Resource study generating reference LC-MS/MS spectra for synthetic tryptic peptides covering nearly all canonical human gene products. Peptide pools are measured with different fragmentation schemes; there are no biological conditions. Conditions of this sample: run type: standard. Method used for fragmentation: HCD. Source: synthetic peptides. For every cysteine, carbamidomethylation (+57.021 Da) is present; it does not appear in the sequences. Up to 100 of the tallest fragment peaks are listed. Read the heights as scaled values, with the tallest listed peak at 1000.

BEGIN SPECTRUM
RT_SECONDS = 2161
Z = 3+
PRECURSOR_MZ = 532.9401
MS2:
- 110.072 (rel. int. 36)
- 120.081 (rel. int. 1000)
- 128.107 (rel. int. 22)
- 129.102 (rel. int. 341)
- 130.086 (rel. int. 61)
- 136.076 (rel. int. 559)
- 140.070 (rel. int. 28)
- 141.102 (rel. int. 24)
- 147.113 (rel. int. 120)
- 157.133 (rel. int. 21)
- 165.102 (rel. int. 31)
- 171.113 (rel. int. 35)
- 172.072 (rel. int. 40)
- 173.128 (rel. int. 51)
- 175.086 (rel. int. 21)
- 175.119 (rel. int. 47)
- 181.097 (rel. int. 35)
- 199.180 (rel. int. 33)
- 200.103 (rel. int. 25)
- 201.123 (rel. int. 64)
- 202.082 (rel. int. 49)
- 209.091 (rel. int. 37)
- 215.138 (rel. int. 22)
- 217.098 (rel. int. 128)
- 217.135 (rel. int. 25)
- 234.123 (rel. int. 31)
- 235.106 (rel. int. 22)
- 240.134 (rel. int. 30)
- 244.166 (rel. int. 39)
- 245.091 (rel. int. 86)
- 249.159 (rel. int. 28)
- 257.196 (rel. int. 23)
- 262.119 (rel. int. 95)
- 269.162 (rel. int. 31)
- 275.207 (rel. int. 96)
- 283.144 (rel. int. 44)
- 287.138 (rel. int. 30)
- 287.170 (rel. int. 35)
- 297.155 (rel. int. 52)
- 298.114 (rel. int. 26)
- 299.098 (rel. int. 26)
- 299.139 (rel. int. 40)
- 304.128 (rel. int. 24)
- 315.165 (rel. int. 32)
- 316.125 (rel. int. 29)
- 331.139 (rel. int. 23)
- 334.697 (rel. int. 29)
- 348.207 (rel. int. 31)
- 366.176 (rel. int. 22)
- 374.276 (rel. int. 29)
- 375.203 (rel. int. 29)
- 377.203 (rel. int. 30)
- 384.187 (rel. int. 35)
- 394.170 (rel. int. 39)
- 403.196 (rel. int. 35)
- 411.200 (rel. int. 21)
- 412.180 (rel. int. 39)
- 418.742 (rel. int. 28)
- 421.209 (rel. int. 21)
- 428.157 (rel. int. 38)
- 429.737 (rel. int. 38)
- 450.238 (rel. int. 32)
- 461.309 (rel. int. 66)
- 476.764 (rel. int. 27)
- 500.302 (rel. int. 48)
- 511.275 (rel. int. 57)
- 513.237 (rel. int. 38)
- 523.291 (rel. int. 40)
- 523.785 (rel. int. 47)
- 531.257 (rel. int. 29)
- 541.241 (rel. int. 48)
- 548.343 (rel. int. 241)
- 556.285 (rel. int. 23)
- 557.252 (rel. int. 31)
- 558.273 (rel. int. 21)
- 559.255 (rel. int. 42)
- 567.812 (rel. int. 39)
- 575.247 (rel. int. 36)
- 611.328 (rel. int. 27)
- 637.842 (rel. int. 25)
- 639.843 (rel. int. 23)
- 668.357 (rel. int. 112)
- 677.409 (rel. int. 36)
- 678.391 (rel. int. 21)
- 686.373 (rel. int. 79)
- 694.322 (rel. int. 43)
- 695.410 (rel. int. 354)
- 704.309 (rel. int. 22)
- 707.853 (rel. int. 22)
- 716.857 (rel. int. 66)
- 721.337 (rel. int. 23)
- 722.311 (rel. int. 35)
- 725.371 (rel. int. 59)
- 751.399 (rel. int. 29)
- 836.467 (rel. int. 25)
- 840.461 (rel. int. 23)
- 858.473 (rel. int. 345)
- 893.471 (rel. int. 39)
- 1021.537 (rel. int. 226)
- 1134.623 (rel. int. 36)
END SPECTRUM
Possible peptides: {"FNGGSLYYFSSVKK": "99%"}
Measured neutral mass: 1595.798 Da
Peak identities: 120.081 is imm F | 129.102 is y1-H2O+ | 130.086 is y1-NH3+ | 136.076 is imm Y | 147.113 is y1+ | 172.072 is NG internal | 173.128 is SL-CO internal | 201.123 is SL internal | 202.082 is GGS internal | 217.098 is FS-H2O internal | 234.123 is a2+ | 235.106 is FS internal | 245.091 is b2-NH3+ | 257.196 is y2-H2O+ | 262.119 is b2+ | 275.207 is y2+ | 315.165 is GGSL internal | 316.125 is NGGS internal | 348.207 is y6++ | 374.276 is y3+ | 421.209 is GSLY internal | 429.737 is y7++ | 461.309 is y4+ | 511.275 is y8++ | 548.343 is y5+ | 558.273 is b6-H2O+ | 559.255 is b6-NH3+ | 567.812 is y9++ | 611.328 is y10++ | 639.843 is y11++ | 668.357 is y12++ | 677.409 is y6-H2O+ | 678.391 is y6-NH3+ | 695.410 is y6+ | 716.857 is b13-H2O++ | 721.337 is b7-H2O+ | 722.311 is b7-NH3+ | 725.371 is y13++ | 840.461 is y7-H2O+ | 858.473 is y7+ | 1021.537 is y8+ | 1134.623 is y9+